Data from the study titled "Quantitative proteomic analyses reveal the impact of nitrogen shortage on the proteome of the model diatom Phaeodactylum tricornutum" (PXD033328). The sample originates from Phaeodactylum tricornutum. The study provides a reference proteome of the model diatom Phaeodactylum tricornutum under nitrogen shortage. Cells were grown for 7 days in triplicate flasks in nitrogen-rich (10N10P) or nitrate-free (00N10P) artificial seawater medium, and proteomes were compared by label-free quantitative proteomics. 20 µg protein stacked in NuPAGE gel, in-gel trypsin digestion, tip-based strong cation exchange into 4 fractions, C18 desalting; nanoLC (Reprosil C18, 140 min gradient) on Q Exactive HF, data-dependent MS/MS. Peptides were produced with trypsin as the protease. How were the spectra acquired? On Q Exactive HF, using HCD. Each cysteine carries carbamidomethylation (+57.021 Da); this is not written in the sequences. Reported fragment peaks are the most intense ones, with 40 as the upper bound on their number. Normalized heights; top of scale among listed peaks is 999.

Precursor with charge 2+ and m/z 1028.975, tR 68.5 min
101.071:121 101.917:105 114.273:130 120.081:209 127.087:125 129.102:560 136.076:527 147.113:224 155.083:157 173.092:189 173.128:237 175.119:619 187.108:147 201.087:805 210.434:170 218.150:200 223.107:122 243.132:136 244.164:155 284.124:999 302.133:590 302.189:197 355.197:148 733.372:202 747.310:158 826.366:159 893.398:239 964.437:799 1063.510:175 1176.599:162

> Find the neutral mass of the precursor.
From (m/z − 1.00728) × 2 we get 2055.935 Da.

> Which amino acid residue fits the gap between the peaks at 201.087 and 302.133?
Observed 101.046, residue mass 101.048, matched to threonine (T).

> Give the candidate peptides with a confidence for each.
#1 AETVSYDDLVACGSEIEAK (prob. 99%)

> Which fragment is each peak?
y1-18 at 129.102, imm Y at 136.076, y1 at 147.113, a2 at 173.092, internal-VS at 187.108, b2 at 201.087, y2 at 218.150, internal-EI at 243.132, b3-18 at 284.124, b3 at 302.133, y7 at 733.372, y8 at 893.398, y9 at 964.437, y10 at 1063.510, y11 at 1176.599